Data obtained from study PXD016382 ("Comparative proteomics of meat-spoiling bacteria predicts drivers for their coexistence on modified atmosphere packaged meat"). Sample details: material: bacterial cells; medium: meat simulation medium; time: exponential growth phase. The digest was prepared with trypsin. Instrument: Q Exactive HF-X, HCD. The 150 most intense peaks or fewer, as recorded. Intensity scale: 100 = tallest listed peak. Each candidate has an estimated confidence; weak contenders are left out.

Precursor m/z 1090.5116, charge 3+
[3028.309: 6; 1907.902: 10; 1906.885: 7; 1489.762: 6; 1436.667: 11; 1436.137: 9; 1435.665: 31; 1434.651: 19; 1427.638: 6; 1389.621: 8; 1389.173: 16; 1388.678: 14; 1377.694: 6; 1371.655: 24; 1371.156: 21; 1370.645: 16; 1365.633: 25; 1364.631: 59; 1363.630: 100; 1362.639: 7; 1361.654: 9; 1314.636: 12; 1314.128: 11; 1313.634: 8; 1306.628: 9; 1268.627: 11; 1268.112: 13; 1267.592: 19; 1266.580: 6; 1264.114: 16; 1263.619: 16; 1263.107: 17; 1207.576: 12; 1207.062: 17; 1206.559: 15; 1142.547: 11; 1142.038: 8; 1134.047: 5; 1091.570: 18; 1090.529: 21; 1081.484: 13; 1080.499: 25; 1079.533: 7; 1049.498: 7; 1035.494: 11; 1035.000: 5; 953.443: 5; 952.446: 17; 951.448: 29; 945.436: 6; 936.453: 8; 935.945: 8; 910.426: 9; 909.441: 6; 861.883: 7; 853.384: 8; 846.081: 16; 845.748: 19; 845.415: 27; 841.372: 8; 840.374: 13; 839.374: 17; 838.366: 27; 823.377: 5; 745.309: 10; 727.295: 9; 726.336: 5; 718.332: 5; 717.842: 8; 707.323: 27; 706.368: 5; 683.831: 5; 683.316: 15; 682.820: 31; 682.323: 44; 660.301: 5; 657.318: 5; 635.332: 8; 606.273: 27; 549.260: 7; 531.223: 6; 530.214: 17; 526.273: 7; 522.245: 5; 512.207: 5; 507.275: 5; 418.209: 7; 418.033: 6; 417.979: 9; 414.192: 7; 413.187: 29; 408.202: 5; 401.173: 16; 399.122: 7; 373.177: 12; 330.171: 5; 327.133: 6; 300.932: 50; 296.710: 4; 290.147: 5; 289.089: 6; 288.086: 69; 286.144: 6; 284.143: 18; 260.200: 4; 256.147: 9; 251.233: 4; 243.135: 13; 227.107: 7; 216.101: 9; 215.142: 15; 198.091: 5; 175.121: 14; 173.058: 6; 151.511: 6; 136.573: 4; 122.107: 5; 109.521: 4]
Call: DGDLENTLEDVAQHANLAPWEIMTGMQDR
Match confidence: firm
Calculated monoisotopic mass: 3268.4765 Da
Error: +11.2 ppm
Explained intensity: 70%
Bond coverage: 22 of 28
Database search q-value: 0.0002
Measured neutral mass: 3268.513 Da
Marked peaks: y(1) = 175.121; y(2) = 290.147; y(3) = 418.209; y(4) = 549.260; y(5) = 606.273; y(6) = 707.323; y(7) = 838.366; y(8) = 951.448; y(9) = 1080.499; y(10) = 1266.580; y(11) = 1363.630; y(11)²⁺ = 682.323; y(12) = 1434.651; y(12)²⁺ = 717.842; y(18)²⁺ = 1035.000; y(20)²⁺ = 1142.038; y(21)²⁺ = 1206.559; y(22)²⁺ = 1263.107; y(23)²⁺ = 1313.634; y(24)²⁺ = 1370.645; b(2) = 173.058; b(3) = 288.086; b(4) = 401.173; b(5) = 530.214; b(7) = 745.309; b(16)²⁺ = 861.883; b(18) = 1906.885; y(2)-H2O²⁺ = 136.573; y(24)-H2O²⁺ = 1361.654; b(5)-H2O = 512.207; b(7)-H2O = 727.295; b(16)-NH3²⁺ = 853.384; b(17)-H2O²⁺ = 909.441; b(18)-NH3²⁺ = 945.436; a(4) = 373.177; int(NT-H2O) = 198.091; int(TL) = 215.142; int(NT) = 216.101; int(LE) = 243.135; int(PW-CO) = 256.147; int(PW) = 284.143; int(GDL) = 286.144; int(AQHA) = 408.202; int(PWE) = 413.187; int(PWEI) = 526.273; int(PWEIM) = 657.318; b(3) 13C = 289.089; int(PWE) 13C = 414.192; y(11)²⁺ 13C = 682.820; y(11)²⁺ 13C2 = 683.316; y(7) 13C = 839.374; y(7) 13C2 = 840.374; y(7) 13C3 = 841.372; y(8) 13C = 952.446; y(8) 13C2 = 953.443; y(18)²⁺ 13C = 1035.494; y(20)²⁺ 13C = 1142.547; y(21)²⁺ 13C = 1207.062; y(22)²⁺ 13C = 1263.619; y(22)²⁺ 13C2 = 1264.114; y(23)²⁺ 13C = 1314.128; y(23)²⁺ 13C2 = 1314.636; y(11) 13C = 1364.631; y(11) 13C2 = 1365.633; y(24)²⁺ 13C = 1371.156; y(24)²⁺ 13C2 = 1371.655; y(12) 13C = 1435.665; y(12) 13C2 = 1436.667; b(18) 13C = 1907.902